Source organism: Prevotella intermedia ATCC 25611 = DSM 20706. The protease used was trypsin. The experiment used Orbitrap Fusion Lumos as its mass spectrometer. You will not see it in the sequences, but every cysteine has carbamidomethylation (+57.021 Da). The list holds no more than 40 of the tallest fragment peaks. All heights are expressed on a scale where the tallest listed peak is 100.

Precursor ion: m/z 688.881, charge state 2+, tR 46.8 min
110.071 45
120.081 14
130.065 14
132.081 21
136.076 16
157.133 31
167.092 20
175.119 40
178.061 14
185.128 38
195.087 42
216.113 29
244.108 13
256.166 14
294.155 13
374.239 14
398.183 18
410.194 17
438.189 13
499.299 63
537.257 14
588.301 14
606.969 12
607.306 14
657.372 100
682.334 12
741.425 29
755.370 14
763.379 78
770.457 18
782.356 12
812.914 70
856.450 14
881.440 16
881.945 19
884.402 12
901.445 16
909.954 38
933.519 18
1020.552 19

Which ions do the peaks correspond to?
y3+ (374.239) | y5+ (657.372) | y6+ (770.457) | y7+ (933.519) | y8+ (1020.552) | b2+ (185.128) | b3+ (256.166) | b6+ (607.306) | a2+ (157.133) | internal PWN (398.183) | immonium Y (136.076)

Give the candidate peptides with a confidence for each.
  ALATSYIPWNIK, probability 0.99

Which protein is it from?
Bacteriocin (CTM50_02835, A0A2D3N9G3), residues 240 to 251; it is shared, with other genes numbering 13.

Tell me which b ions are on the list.
b2, b3 and b6.